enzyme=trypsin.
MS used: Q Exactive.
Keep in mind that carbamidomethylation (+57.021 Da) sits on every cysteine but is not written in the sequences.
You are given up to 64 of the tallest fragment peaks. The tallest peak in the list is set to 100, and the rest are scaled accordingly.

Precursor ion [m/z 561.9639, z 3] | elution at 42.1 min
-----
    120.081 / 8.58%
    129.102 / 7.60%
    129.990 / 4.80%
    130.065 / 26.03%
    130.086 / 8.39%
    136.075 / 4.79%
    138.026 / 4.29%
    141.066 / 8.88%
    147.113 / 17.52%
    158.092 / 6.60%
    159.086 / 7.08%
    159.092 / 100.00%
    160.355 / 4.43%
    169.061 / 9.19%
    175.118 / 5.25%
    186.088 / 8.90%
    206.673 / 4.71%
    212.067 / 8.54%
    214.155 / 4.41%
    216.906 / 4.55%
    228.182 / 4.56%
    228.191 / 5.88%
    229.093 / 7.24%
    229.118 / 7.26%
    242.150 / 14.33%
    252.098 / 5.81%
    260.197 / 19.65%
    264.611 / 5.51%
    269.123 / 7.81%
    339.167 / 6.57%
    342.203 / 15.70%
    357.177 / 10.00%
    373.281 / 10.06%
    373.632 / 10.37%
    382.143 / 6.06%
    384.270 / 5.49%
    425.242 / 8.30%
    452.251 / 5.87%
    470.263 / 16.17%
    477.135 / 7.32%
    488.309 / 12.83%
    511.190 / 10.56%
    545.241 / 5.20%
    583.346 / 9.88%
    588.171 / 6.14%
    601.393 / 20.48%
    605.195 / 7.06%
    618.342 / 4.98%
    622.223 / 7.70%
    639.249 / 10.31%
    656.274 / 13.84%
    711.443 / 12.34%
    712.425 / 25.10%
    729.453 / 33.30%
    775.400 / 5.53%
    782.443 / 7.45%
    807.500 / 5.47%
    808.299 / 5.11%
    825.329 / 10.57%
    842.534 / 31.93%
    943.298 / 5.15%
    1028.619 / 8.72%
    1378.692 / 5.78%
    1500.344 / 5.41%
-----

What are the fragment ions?
| m/z | ion |
|---|---|
| 147.113 | y1 |
| 260.197 | y2 |
| 373.281 | y3 |
| 488.309 | y4 |
| 601.393 | y5 |
| 729.453 | y6 |
| 842.534 | y7 |
| 1028.619 | y8 |
| 186.088 | b2 |
| 656.274 | b6 |
| 129.102 | y1-H2O |
| 130.086 | y1-NH3 |
| 711.443 | y6-H2O |
| 712.425 | y6-NH3 |
| 169.061 | b2-NH3 |
| 511.190 | b5-NH3 |
| 639.249 | b6-NH3 |
| 825.329 | b7-NH3 |
| 158.092 | a2 |
| 214.155 | int. LQ-CO |
| 229.093 | int. NN |
| 229.118 | int. ID |
| 242.150 | int. LQ |
| 342.203 | int. IDL |
| 357.177 | int. QID |
| 470.263 | int. LQID |
| 159.092 | W immonium |

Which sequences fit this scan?
ANNNNQWLQIDLLK
Conf.: 99%

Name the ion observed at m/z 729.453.
The signal at m/z 729.453 corresponds to y6, namely the last 6 residues (QIDLLK), charge 1+.

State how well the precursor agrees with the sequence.
The error is -2.5 ppm relative to the theoretical m/z of 561.9653.

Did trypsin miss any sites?
Zero.

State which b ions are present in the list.
b2 and b6.